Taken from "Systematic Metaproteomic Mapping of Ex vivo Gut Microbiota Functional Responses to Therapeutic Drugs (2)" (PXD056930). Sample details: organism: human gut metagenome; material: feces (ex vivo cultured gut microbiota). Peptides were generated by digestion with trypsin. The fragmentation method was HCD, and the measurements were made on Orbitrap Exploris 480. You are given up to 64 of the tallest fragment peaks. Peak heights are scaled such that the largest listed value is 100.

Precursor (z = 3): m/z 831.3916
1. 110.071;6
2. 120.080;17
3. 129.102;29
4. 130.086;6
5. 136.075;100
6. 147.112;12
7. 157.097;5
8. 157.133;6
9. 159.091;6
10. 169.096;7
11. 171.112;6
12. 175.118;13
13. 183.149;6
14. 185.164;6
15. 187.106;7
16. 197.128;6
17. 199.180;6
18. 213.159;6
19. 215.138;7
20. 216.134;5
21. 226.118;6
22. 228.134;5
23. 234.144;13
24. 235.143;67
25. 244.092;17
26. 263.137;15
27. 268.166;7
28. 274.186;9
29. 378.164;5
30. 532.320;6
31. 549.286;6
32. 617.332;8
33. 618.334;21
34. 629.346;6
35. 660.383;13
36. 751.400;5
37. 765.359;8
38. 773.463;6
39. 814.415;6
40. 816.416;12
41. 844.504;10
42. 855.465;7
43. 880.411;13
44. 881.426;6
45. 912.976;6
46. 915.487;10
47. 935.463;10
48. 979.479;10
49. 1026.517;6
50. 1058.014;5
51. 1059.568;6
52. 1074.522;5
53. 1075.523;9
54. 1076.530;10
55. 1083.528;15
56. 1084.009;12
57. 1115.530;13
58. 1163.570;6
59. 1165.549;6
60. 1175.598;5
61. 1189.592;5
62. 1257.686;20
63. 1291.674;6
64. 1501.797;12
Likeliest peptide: YVDSDYTM[Oxidation]PIKDLGITDSDISK
Confidence in the match: fairly confident
Chemical formula: C108H170N24O41S | Matched intensity: 50% | Bond coverage: 10 of 21 | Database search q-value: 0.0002 | Observed mass: 2491.153 Da | Residues the ladder does not order: Y1-V2, S4-M8, P9-I10, D12-L13, G14-I15, T16-D17, S18-I20
Fragment assignments: y1-H2O at 129.10; y1-NH3 at 130.09; imm(Y) at 136.08; y1 at 147.11; internal LG at 171.11; internal IT-H2O at 197.13; internal IT at 215.14; y2-H2O at 216.13; y2 at 234.14; a2 at 235.14; b2 at 263.14; b3 at 378.16; y5 at 549.29; y14++ at 751.40; y7 at 765.36; y15-NH3++ at 816.42; y9 at 935.46; y19++ at 1058.01; y20++ at 1115.53; y11 at 1163.57; y12 at 1291.67; y14 at 1501.80